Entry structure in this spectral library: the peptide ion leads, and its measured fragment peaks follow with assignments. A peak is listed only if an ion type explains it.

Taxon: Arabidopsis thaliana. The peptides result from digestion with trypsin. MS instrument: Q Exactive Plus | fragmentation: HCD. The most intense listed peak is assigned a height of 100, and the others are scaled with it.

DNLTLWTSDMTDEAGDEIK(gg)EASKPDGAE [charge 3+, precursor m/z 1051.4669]
159.090 [13] = immonium W; 187.143 [8] = internal-LT-CO; 197.127 [9] = internal-LT-H2O; 200.138 [8] = internal-NL-CO; 202.081 [9] = a2; 213.049 [8] = b2-NH3; 215.137 [20] = internal-LT; 228.133 [8] = internal-NL
230.076 [100] = b2; 315.164 [12] = a3; 341.143 [7] = internal-PDGA; 343.159 [40] = b3; 384.221 [8] = internal-ASKP; 426.195 [91] = b4-H2O; 444.206 [52] = b4; 488.196 [77] = y5
539.279 [57] = b5-H2O; 557.290 [18] = b5; 573.273 [7] = y10 2+; 616.290 [19] = y6; 703.322 [18] = y7; 743.368 [16] = b6; 774.358 [25] = y8; 844.415 [7] = b7
903.398 [32] = y9; 988.435 [9] = y18 2+; 1028.468 [8] = b9-H2O; 1053.951 [7] = y19 2+; 1145.536 [26] = y10; 1154.974 [23] = y21 2+; 1196.998 [7] = y22-NH3 2+; 1205.509 [32] = y22 2+
1258.614 [7] = y11; 1298.542 [32] = y23 2+; 1299.047 [64] = y23 2+ iso1; 1355.095 [10] = y24 2+; 1355.589 [24] = y24 2+ iso1; 1387.674 [9] = y12; 1559.699 [16] = y14; 1630.752 [10] = y15
Conf.: 0.99

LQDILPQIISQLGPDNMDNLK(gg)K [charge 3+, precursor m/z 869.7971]
101.071 [20] = immonium Q; 129.101 [33] = y1-H2O; 130.085 [18] = y1-NH3; 147.112 [22] = y1; 225.122 [24] = b2-NH3; 242.148 [62] = b2; 339.200 [50] = internal-LPQ; 342.200 [18] = internal-DIL
357.175 [71] = b3; 389.247 [19] = y2; 442.266 [30] = a4; 452.287 [30] = internal-ILPQ; 470.258 [60] = b4; 479.733 [14] = y7-H2O 2+; 480.238 [18] = y7-NH3 2+; 555.346 [16] = a5
583.344 [24] = b5; 594.788 [23] = y9 2+; 616.369 [16] = y4; 623.297 [22] = y10 2+; 679.836 [13] = y11 2+; 731.394 [17] = y5; 780.458 [21] = a7; 808.444 [13] = b7
862.427 [11] = y6; 921.533 [21] = b8; 958.461 [29] = y7-H2O; 959.458 [31] = y7-NH3; 976.478 [17] = y7; 1004.512 [20] = y17-NH3 2+; 1013.018 [100] = y17 2+; 1069.567 [29] = y18 2+
1183.607 [13] = y20 2+; 1188.557 [49] = y9; 1245.581 [82] = y10; 1247.623 [18] = y21 2+; 1358.681 [24] = y11; 1573.743 [28] = y13
Conf.: 0.99

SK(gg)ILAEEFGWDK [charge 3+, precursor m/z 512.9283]
102.055 [33] = immonium E; 120.081 [100] = immonium F; 129.102 [38] = y1-H2O; 130.086 [15] = y1-NH3; 147.113 [28] = y1; 159.091 [22] = immonium W; 262.139 [24] = y2; 326.657 [5] = y5 2+
330.176 [6] = b2; 443.263 [16] = b3; 448.218 [11] = y3; 505.239 [32] = y4; 556.346 [7] = b4; 627.383 [12] = b5; 652.307 [26] = y5; 756.421 [7] = b6
763.340 [5] = y6-H2O; 781.349 [12] = y6; 885.461 [6] = b7; 910.393 [7] = y7; 981.431 [5] = y8
Conf.: 0.99